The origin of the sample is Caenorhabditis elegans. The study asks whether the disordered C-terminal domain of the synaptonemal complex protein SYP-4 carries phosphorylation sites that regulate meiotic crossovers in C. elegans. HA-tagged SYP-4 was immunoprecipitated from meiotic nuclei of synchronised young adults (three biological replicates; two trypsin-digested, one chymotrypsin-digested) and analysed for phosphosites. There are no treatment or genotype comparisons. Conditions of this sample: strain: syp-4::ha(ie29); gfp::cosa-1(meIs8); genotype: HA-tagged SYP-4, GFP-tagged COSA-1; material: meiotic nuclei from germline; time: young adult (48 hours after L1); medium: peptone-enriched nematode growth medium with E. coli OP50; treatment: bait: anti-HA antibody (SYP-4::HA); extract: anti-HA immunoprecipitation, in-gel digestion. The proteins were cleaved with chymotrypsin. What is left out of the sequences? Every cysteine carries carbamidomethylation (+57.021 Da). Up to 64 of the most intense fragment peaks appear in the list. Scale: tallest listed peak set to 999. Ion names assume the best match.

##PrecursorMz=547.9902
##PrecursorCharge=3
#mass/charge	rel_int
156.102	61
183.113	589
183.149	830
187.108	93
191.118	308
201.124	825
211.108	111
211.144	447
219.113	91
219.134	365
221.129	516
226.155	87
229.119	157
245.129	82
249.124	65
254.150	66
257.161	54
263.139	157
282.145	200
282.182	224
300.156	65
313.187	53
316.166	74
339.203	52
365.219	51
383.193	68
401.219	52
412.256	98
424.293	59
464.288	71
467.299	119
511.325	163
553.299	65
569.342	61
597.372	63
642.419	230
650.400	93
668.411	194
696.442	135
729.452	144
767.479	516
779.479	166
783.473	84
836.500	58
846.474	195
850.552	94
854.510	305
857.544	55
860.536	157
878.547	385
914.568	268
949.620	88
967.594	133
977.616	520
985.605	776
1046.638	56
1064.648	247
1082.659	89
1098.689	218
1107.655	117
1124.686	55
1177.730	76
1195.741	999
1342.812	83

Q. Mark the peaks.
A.
219.134 y2
642.419 y6
729.452 y7
857.544 y8
914.568 y9
985.605 y10
1098.689 y11
1195.741 y12
1342.812 y13
229.119 b2
300.156 b3
967.594 y10-H2O
1177.730 y12-H2O
211.108 b2-H2O
282.145 b3-H2O
201.124 a2
257.161 internal AGK
282.182 internal PIA
313.187 internal KSP
316.166 internal AFP
339.203 internal PIAG
412.256 internal SPKV
424.293 internal PKVV
467.299 internal PIAGK
511.325 internal PKVVS

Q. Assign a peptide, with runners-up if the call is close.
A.
1. EVAFPIAGKSPKVVSL [confident, 99%]